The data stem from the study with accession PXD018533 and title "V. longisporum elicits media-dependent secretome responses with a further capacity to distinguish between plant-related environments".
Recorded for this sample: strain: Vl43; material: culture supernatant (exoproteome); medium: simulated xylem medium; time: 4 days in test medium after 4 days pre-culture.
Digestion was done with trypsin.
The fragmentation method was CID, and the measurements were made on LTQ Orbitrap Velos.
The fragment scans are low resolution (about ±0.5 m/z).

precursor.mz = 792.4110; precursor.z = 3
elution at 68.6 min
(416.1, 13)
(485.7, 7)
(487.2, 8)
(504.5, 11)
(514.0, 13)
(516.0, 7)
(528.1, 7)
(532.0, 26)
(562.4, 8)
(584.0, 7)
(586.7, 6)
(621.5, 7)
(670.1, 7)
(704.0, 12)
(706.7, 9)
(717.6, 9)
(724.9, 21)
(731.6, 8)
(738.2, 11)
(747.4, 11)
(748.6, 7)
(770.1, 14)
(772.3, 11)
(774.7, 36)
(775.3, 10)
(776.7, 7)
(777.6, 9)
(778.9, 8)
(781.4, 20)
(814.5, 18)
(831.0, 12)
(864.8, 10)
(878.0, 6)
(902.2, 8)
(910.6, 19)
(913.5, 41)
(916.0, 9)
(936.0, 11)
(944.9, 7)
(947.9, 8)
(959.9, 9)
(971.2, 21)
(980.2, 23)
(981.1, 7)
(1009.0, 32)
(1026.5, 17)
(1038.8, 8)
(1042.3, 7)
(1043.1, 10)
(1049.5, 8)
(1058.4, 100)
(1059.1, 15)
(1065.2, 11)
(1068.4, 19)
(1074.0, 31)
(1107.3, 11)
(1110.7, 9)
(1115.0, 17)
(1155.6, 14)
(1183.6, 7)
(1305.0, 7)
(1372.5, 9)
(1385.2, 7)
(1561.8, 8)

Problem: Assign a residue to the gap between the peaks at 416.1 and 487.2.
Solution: A residue mass of 71.0, that of alanine (A), matches the observed gap of 71.1.

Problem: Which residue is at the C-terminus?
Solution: K (lysine).

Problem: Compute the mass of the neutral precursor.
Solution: By the relation M = (m/z − 1.00728) × 3, M is 2374.211 Da.

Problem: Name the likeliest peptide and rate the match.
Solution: EVASYPDGELMQQILDVAGVLK [99%]

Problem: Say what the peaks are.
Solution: 416.1 (y4); 487.2 (y5); 724.9 (b13^2); 770.1 (y14-H2O^2); 772.3 (b14-H2O^2); 778.9 (y14^2); 781.4 (b14^2); 814.5 (y8); 864.8 (y16^2); 910.6 (y9-NH3); 913.5 (y17^2); 936.0 (b17-H2O^2); 944.9 (b17^2); 1009.0 (b19^2); 1038.8 (y19^2); 1049.5 (b20-H2O^2); 1058.4 (b20^2); 1065.2 (y20-H2O^2); 1074.0 (y20^2); 1183.6 (y11); 1561.8 (b14)

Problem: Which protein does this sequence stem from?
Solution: Uncharacterized protein (BN1708_006453, A0A0G4MKB8), residues 383 to 404 (not unique: other genes encoding it, 1).